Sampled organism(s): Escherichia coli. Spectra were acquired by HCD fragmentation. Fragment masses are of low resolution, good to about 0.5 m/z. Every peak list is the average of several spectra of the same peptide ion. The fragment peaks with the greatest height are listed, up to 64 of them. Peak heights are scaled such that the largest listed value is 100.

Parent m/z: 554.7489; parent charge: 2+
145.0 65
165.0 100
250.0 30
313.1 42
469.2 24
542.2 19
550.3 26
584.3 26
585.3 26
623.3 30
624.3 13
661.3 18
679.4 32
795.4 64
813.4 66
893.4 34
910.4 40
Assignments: 145.0 is a2+, 795.4 is b9-H2O+, 813.4 is b9+, 910.4 is b10-NH3+
Leading candidate: ATGDGPSQVNY (possible, 60%) / another sequence or form (possible, 40%)